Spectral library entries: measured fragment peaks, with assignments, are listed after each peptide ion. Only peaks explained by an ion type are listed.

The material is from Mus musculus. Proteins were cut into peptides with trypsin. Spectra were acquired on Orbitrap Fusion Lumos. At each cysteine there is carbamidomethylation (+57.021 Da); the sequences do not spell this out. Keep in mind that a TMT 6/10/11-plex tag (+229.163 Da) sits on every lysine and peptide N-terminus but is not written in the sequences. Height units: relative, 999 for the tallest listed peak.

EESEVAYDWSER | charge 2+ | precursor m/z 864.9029
136.076:147 (Imm-Y)
158.093:124 (y1-17)
159.092:417 (Imm-W)
175.119:653 (y1)
189.087:36 (ES-28 internal)
199.072:40 (ES-18 internal)
207.113:29 (AY-28 internal)
217.082:101 (ES internal)
230.171:466 (whole tag)
235.108:30 (AY internal)
274.119:53 (WS internal)
279.098:44 (YD internal)
287.136:59 (y2-17)
304.162:71 (y2)
316.151:30 (SEV internal)
331.218:201 (a1)
350.135:69 (AYD internal)
359.213:258 (b1)
374.168:126 (y3-17)
391.194:83 (y3)
449.204:27 (VAYD internal)
460.261:131 (a2)
488.256:202 (b2)
547.293:39 (a3)
559.262:65 (y4-18)
560.247:89 (y4-17)
575.287:166 (b3)
577.273:999 (y4)
675.274:46 (y5-17)
676.335:204 (a4)
686.318:53 (b4-18)
692.299:35 (y5)
704.331:608 (b4)
775.403:95 (a5)
803.399:379 (b5)
846.442:30 (a6)
855.361:33 (y6)
874.435:335 (b6)
926.399:64 (y7)
1009.504:32 (a7)
1025.468:126 (y8)
1037.500:68 (b7)
1152.525:323 (b8)
1154.510:28 (y9)
1241.541:87 (y10)
1370.584:82 (y11)
Match probability: 99%

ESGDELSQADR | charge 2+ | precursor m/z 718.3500
158.093:147 (y1-17)
175.119:999 (y1)
230.171:489 (whole tag)
331.219:103 (a1)
359.213:228 (b1)
618.294:534 (b4)
689.357:190 (y6)
747.337:619 (b5)
818.401:372 (y7)
860.419:288 (b6)
1077.480:242 (y10)
Match probability: 99%